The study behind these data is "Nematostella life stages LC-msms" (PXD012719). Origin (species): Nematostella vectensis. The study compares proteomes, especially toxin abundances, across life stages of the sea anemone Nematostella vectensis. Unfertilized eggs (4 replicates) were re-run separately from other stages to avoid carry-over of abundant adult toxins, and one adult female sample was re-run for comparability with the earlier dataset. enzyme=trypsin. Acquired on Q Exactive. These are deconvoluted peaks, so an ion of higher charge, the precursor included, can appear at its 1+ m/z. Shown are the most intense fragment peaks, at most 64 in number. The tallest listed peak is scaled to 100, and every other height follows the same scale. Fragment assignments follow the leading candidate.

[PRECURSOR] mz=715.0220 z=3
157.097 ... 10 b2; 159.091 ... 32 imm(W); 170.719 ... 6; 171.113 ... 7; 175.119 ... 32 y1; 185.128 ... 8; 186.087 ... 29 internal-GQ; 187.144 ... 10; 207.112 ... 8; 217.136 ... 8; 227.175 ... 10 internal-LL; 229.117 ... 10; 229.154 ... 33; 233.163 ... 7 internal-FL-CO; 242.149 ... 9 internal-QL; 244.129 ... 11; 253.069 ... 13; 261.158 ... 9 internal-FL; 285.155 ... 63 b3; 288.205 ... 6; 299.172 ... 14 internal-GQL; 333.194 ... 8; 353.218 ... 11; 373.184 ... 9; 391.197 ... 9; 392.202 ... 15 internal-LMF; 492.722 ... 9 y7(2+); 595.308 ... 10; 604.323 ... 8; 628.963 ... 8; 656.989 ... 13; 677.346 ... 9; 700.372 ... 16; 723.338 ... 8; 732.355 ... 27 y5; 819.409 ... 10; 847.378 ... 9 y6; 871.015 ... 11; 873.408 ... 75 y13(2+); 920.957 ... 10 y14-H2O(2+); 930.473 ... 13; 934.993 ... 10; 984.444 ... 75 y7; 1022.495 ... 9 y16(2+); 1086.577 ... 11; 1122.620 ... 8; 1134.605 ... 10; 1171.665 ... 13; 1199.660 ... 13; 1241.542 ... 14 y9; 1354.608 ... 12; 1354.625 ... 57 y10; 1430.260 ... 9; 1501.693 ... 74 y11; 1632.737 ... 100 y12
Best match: VGQLLMFLEQHDANWWR
ID confidence: 99%
PTMs: none
Chemical formula: C99H143N27O25S
Precursor error: -1.3 ppm
Matched intensity: 66%
From protein: SH3 domain-containing protein (NEMVEDRAFT_v1g142481, A7T203)
Precursor neutral mass: 2142.044 Da
Order not fixed by the main ion series: E9-Q10, A13-W16